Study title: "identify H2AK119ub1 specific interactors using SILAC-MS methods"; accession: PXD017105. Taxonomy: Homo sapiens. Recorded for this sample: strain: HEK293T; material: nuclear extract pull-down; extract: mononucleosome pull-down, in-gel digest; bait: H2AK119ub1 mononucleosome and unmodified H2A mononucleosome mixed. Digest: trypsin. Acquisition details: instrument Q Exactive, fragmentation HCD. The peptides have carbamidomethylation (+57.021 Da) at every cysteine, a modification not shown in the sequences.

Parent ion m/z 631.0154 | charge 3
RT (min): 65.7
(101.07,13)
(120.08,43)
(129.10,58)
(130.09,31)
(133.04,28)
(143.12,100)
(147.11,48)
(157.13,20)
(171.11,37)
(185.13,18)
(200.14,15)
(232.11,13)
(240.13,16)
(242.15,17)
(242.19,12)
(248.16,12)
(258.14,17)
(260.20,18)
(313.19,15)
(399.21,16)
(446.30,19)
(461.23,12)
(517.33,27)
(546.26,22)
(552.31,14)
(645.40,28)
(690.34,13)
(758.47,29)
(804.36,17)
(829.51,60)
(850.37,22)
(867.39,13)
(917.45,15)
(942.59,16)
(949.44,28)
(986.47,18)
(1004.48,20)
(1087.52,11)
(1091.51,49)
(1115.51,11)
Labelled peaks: y1 (147.11) | y2 (260.20) | y4 (446.30) | y5 (517.33) | y6 (645.40) | y7 (758.47) | y8 (829.51) | y9 (942.59) | b2 (242.19) | b6 (690.34) | b7 (850.37) | b8 (949.44) | y1-H2O (129.10) | y1-NH3 (130.09) | internal ASV-H2O (240.13) | internal ASV (258.14) | internal ALQ (313.19) | immonium Q (101.07) | immonium F (120.08) | immonium C(cam) (133.04)
Assignment: LKDFGECVIALQASVIK, 99%
PTMs: only the fixed ones
Formula: C85H143N21O25S
Calculated monoisotopic mass: 1890.0285 Da
Error: -2.2 ppm
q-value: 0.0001
Organism: Homo sapiens
Observed mass: 1890.024 Da